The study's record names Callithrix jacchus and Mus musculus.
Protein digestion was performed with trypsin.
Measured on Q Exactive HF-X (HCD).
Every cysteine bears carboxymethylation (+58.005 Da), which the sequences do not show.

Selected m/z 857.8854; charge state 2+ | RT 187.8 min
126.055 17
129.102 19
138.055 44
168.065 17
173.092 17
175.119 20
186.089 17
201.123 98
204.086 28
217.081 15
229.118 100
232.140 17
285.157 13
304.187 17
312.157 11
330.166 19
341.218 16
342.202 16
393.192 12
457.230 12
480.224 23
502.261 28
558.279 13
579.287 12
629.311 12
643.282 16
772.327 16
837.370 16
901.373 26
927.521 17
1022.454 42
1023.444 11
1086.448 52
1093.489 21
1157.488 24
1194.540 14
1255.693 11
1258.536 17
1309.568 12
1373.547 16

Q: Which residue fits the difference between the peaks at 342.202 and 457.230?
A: The spacing comes out at 115.028. That corresponds to aspartate (D), residue mass 115.027.

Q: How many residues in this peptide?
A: Residues: 15.

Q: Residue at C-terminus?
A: R, arginine.

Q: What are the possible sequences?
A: DILDTAGQEEYSAM[Oxidation]R
Certainty: 99%

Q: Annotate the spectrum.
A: 173.092 internal TA, 175.119 y1, 201.123 a2, 217.081 internal DT, 229.118 b2, 312.157 internal LDT-18, 330.166 internal LDT, 342.202 b3, 393.192 y3, 457.230 b4, 480.224 y4, 558.279 b5, 579.287 y5-64, 629.311 b6, 643.282 y5, 772.327 y6, 837.370 y7-64, 901.373 y7, 1022.454 y9-64, 1086.448 y9, 1093.489 y10-64, 1157.488 y10, 1194.540 y11-64, 1258.536 y11, 1309.568 y12-64, 1373.547 y12

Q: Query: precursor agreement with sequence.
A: theoretical_mz=857.8831; error=+2.7 ppm.